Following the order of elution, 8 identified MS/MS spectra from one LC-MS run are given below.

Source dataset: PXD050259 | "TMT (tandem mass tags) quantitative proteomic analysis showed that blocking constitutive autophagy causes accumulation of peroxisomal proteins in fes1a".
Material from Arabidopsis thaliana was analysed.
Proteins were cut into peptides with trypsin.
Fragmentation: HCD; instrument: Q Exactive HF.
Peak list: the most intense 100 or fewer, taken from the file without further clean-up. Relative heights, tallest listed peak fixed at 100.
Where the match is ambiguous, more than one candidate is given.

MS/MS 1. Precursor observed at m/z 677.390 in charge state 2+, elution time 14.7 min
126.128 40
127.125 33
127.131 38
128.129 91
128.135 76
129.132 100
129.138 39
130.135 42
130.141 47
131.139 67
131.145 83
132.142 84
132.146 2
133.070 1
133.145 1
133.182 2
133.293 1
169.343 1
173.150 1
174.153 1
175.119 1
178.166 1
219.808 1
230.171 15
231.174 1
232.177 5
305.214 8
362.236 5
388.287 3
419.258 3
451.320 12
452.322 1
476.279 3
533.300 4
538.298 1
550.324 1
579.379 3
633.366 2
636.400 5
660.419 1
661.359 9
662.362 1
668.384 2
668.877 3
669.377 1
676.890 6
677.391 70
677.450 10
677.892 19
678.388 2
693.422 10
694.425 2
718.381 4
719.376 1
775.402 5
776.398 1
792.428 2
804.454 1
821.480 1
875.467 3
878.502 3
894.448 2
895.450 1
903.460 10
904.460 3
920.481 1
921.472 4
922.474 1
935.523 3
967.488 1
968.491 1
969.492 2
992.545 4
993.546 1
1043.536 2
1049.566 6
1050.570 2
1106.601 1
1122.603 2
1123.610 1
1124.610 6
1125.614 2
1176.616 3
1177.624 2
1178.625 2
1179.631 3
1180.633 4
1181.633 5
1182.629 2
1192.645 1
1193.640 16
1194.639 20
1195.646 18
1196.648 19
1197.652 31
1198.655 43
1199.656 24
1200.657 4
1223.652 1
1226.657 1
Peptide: [TMTpro]-GGGGQGGQK[TMTpro]
Conf.: 99%
Peaks accounted for: 126.128 (reporter), 127.125 (reporter), 127.131 (reporter), 128.129 (reporter), 128.135 (reporter), 129.132 (reporter), 129.138 (reporter), 130.135 (reporter), 130.141 (reporter), 131.139 (reporter), 131.145 (reporter), 132.142 (reporter), 132.146 (reporter), 133.145 (reporter), 305.214 (intact tag), 362.236 (b(1)), 419.258 (b(2)), 451.320 (y(1)), 452.322 (y(1) 13C), 476.279 (b(3)), 533.300 (b(4)), 579.379 (y(2)), 633.366 (a(5)), 636.400 (y(3)), 661.359 (b(5)), 662.362 (b(5) 13C), 668.384 (precursor-H2O++), 668.877 (precursor-NH3++), 669.377 (precursor-NH3++ 13C), 677.391 (precursor++), 677.892 (precursor++ 13C), 678.388 (precursor++ 13C2), 693.422 (y(4)), 694.425 (y(4) 13C), 718.381 (b(6)), 775.402 (b(7)), 804.454 (y(5)-NH3), 821.480 (y(5)), 875.467 (a(8)), 878.502 (y(6)), 903.460 (b(8)), 904.460 (b(8) 13C), 935.523 (y(7)), 992.545 (y(8)), 993.546 (y(8) 13C)

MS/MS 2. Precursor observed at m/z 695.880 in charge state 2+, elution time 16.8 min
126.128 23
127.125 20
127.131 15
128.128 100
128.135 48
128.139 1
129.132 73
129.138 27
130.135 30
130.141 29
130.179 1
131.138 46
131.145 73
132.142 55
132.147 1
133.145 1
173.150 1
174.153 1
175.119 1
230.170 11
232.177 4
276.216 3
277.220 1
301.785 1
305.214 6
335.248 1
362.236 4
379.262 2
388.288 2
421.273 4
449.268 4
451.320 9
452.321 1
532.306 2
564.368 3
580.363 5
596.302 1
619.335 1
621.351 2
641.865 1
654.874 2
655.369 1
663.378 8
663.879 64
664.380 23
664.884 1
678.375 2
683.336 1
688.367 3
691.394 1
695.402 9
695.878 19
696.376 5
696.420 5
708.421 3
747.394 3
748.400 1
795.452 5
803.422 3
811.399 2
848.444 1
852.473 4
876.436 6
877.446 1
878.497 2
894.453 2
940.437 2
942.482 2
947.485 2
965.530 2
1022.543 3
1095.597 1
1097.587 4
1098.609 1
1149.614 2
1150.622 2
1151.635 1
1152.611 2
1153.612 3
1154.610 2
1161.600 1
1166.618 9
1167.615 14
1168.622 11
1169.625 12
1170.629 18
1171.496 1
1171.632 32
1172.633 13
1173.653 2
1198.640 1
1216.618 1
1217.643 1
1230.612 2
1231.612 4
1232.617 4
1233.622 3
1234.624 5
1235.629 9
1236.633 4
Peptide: [TMTpro]-GSM[Oxidation]SQEK[TMTpro]
Conf.: 90%
Peaks accounted for: 126.128 (reporter), 127.125 (reporter), 127.131 (reporter), 128.128 (reporter), 128.135 (reporter), 128.139 (reporter), 129.132 (reporter), 129.138 (reporter), 130.135 (reporter), 130.141 (reporter), 131.138 (reporter), 131.145 (reporter), 132.142 (reporter), 132.147 (reporter), 133.145 (reporter), 305.214 (intact tag), 362.236 (b(1)), 421.273 (a(2)), 449.268 (b(2)), 451.320 (y(1)), 452.321 (y(1) 13C), 532.306 (b(3)-CH4SO), 580.363 (y(2)), 596.302 (b(3)), 619.335 (b(4)-CH4SO), 663.879 (precursor-CH4SO++), 664.380 (precursor-CH4SO++ 13C), 664.884 (precursor-CH4SO++ 13C2), 683.336 (b(4)), 691.394 (y(3)-NH3), 695.878 (precursor++), 696.376 (precursor++ 13C), 708.421 (y(3)), 747.394 (b(5)-CH4SO), 748.400 (b(5)-CH4SO 13C), 795.452 (y(4)), 811.399 (b(5)), 876.436 (b(6)-CH4SO), 877.446 (b(6)-CH4SO 13C), 940.437 (b(6)), 942.482 (y(5))

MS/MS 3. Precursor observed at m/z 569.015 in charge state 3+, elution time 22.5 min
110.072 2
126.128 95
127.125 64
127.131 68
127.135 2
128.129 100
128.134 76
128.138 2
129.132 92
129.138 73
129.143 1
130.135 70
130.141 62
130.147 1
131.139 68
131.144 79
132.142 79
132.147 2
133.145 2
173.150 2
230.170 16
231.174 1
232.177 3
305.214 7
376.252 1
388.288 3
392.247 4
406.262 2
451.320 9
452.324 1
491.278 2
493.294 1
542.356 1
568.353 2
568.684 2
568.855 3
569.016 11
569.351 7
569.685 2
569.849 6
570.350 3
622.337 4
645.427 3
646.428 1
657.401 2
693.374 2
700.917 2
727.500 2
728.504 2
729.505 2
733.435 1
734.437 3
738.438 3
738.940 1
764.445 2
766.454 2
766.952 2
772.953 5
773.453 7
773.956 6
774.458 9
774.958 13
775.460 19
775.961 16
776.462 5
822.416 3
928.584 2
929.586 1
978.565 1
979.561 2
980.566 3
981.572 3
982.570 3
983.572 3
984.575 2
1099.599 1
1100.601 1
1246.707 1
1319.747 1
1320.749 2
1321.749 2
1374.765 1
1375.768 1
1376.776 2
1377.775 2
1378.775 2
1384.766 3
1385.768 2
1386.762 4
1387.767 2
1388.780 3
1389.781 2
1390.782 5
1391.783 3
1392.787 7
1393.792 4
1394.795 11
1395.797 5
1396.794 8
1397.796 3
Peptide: [TMTpro]-STEAEK[TMTpro]K[TMTpro]
Conf.: 90%
Peaks accounted for: 126.128 (reporter), 127.125 (reporter), 127.131 (reporter), 127.135 (reporter), 128.129 (reporter), 128.134 (reporter), 128.138 (reporter), 129.132 (reporter), 129.138 (reporter), 129.143 (reporter), 130.135 (reporter), 130.141 (reporter), 130.147 (reporter), 131.139 (reporter), 131.144 (reporter), 132.142 (reporter), 132.147 (reporter), 133.145 (reporter), 305.214 (intact tag), 392.247 (b(1)), 451.320 (y(1)), 452.324 (y(1) 13C), 493.294 (b(2)), 542.356 (y(4)++), 569.016 (precursor+++), 569.351 (precursor+++ 13C), 569.685 (precursor+++ 13C2), 622.337 (b(3)), 657.401 (y(6)++), 693.374 (b(4)), 822.416 (b(5))

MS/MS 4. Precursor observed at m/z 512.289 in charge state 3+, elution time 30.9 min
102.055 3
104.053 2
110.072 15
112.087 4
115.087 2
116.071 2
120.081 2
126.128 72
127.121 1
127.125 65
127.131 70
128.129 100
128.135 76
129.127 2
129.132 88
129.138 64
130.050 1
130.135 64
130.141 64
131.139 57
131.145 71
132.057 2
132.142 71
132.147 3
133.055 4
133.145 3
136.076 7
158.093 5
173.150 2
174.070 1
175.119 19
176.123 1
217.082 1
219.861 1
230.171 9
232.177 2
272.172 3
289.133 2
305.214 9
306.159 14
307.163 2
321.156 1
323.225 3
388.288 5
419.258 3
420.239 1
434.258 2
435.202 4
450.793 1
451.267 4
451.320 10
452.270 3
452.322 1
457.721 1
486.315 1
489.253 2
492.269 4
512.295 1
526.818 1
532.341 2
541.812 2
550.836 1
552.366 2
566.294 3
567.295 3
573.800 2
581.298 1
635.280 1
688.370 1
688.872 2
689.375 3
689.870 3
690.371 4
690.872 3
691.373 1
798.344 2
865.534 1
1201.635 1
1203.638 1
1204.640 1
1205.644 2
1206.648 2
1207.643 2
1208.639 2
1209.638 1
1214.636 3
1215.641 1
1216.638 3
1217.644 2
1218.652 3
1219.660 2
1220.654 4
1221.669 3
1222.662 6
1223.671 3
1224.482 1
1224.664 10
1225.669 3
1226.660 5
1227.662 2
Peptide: [TMTpro]-K[TMTpro]YAEEMR
Conf.: 99%
Peaks accounted for: 102.055 (immonium E), 104.053 (immonium M), 112.087 (immonium R-NH3), 126.128 (reporter), 127.121 (reporter), 127.125 (reporter), 127.131 (reporter), 128.129 (reporter), 128.135 (reporter), 129.127 (reporter), 129.132 (reporter), 129.138 (reporter), 130.135 (reporter), 130.141 (reporter), 131.139 (reporter), 131.145 (reporter), 132.142 (reporter), 132.147 (reporter), 133.145 (reporter), 136.076 (immonium Y), 158.093 (y(1)-NH3), 175.119 (y(1)), 176.123 (y(1) 13C), 289.133 (y(2)-NH3), 305.214 (intact tag), 306.159 (y(2)), 307.163 (y(2) 13C), 435.202 (y(3)), 450.793 (b(2)++), 486.315 (b(3)++), 550.836 (b(4)++), 635.280 (y(5)), 798.344 (y(6))

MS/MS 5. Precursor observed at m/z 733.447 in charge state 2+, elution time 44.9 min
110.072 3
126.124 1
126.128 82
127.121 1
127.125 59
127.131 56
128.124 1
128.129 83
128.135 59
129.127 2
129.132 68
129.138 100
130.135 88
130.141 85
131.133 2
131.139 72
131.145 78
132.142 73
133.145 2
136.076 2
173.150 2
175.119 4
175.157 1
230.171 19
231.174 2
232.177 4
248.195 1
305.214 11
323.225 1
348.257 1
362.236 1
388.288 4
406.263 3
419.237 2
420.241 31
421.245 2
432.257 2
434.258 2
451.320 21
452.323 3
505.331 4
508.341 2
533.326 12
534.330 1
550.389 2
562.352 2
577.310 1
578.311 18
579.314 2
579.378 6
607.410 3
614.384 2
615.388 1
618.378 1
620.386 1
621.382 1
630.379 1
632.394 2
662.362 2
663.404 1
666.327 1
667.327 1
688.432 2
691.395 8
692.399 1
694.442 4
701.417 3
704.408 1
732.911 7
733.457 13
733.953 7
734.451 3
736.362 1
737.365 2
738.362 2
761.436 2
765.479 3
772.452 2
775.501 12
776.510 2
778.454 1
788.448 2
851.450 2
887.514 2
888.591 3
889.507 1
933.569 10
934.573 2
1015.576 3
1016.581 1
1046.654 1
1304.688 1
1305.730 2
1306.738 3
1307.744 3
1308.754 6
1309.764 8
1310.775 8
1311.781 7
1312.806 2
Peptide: [TMTpro]-DIPAASGVK[TMTpro]
Conf.: 98%
Peaks accounted for: 126.124 (reporter), 126.128 (reporter), 127.121 (reporter), 127.125 (reporter), 127.131 (reporter), 128.124 (reporter), 128.129 (reporter), 128.135 (reporter), 129.127 (reporter), 129.132 (reporter), 129.138 (reporter), 130.135 (reporter), 130.141 (reporter), 131.133 (reporter), 131.139 (reporter), 131.145 (reporter), 132.142 (reporter), 133.145 (reporter), 305.214 (intact tag), 420.241 (b(1)), 421.245 (b(1) 13C), 451.320 (y(1)), 452.323 (y(1) 13C), 505.331 (a(2)), 533.326 (b(2)), 534.330 (b(2) 13C), 550.389 (y(2)), 607.410 (y(3)), 630.379 (b(3)), 694.442 (y(4)), 701.417 (b(4)), 765.479 (y(5)), 772.452 (b(5)), 933.569 (y(7)), 934.573 (y(7) 13C), 1015.576 (b(8)), 1016.581 (b(8) 13C), 1046.654 (y(8))
Probably mixed in: [TMTpro]-TGDLPVQK[TMTpro] (2+, m/z 733.45): 578.311 (b(3)), 579.378 (y(2)), 691.395 (b(4)), 775.501 (y(4)), 788.448 (b(5)), 887.514 (b(6)), 888.591 (y(5))

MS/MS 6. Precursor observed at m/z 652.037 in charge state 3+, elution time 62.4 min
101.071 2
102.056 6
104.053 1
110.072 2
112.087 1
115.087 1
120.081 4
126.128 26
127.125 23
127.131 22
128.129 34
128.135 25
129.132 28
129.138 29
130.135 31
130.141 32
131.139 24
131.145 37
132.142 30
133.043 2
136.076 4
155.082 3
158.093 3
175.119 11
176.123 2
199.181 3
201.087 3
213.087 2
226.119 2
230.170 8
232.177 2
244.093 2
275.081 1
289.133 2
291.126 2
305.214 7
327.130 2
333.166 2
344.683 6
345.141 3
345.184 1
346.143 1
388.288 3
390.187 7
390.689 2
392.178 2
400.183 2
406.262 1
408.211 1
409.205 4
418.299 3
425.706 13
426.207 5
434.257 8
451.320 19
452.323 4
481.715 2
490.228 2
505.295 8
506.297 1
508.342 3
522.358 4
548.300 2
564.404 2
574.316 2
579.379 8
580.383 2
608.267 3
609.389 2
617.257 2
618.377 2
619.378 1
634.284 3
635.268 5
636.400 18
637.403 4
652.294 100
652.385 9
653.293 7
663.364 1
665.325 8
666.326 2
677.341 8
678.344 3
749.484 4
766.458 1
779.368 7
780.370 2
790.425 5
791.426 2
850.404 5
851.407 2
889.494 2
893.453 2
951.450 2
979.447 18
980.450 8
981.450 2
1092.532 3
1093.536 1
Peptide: [TMTpro]-EAC[Carbamidomethyl]NAEILIGGAK[TMTpro]
Conf.: 99%
Peaks accounted for: 102.056 (immonium E), 126.128 (reporter), 127.125 (reporter), 127.131 (reporter), 128.129 (reporter), 128.135 (reporter), 129.132 (reporter), 129.138 (reporter), 130.135 (reporter), 130.141 (reporter), 131.139 (reporter), 131.145 (reporter), 132.142 (reporter), 133.043 (immonium C(cam)), 305.214 (intact tag), 406.262 (a(1)), 434.257 (b(1)), 451.320 (y(1)), 452.323 (y(1) 13C), 505.295 (b(2)), 506.297 (b(2) 13C), 522.358 (y(2)), 579.379 (y(3)), 580.383 (y(3) 13C), 636.400 (y(4)), 637.403 (y(4) 13C), 665.325 (b(3)), 666.326 (b(3) 13C), 749.484 (y(5)), 779.368 (b(4)), 780.370 (b(4) 13C), 850.404 (b(5)), 851.407 (b(5) 13C), 951.450 (a(6)), 979.447 (b(6)), 980.450 (b(6) 13C), 981.450 (b(6) 13C2), 1092.532 (b(7)), 1093.536 (b(7) 13C)

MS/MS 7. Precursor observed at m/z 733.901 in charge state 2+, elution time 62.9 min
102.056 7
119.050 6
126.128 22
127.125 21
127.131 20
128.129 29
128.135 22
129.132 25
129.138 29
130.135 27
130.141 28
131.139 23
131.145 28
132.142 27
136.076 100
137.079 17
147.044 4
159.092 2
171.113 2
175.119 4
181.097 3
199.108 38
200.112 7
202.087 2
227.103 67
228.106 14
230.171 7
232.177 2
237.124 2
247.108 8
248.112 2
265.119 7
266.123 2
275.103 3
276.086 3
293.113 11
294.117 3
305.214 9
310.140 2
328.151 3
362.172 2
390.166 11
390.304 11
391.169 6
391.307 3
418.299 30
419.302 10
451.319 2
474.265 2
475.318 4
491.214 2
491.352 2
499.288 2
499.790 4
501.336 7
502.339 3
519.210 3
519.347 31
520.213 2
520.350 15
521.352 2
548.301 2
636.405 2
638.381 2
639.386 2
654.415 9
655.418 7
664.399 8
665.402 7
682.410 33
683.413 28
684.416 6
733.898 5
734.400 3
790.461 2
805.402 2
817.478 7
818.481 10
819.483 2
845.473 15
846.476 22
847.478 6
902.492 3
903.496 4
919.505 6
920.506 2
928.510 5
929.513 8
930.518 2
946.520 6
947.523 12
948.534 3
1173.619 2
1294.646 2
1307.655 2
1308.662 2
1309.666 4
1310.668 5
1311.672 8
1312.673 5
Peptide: [TMTpro]-AGDEQLNLFR
Conf.: 90%
Peaks accounted for: 102.056 (immonium E), 126.128 (reporter), 127.125 (reporter), 127.131 (reporter), 128.129 (reporter), 128.135 (reporter), 129.132 (reporter), 129.138 (reporter), 130.135 (reporter), 130.141 (reporter), 131.139 (reporter), 131.145 (reporter), 132.142 (reporter), 175.119 (y(1)), 305.214 (intact tag), 548.301 (b(3)), 733.898 (precursor++), 734.400 (precursor++ 13C), 790.461 (y(6)), 805.402 (b(5)), 919.505 (y(7)), 920.506 (y(7) 13C)

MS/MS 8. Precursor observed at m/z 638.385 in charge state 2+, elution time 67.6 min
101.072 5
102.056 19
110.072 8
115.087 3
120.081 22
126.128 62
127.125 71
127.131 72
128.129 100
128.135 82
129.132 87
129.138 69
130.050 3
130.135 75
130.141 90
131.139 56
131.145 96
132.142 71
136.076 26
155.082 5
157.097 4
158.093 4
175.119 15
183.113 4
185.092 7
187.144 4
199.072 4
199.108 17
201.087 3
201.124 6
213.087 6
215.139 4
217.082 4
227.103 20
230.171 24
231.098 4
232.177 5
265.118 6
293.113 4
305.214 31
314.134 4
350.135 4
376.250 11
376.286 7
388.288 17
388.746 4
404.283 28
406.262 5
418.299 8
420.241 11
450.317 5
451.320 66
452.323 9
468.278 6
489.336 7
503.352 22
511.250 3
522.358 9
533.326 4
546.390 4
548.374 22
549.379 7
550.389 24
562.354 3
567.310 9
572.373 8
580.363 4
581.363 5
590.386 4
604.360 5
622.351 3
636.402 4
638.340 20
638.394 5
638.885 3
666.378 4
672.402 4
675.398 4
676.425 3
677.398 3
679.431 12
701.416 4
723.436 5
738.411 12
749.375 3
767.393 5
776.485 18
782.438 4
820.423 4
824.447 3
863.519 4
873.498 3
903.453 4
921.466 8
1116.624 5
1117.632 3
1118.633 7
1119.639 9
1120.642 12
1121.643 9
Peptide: [TMTpro]-VAEALELAR
Conf.: 90%
Peaks accounted for: 102.056 (immonium E), 126.128 (reporter), 127.125 (reporter), 127.131 (reporter), 128.129 (reporter), 128.135 (reporter), 129.132 (reporter), 129.138 (reporter), 130.135 (reporter), 130.141 (reporter), 131.139 (reporter), 131.145 (reporter), 132.142 (reporter), 158.093 (y(1)-NH3), 175.119 (y(1)), 305.214 (intact tag), 376.286 (a(1)), 404.283 (b(1)), 604.360 (b(3)), 672.402 (y(6)), 675.398 (b(4))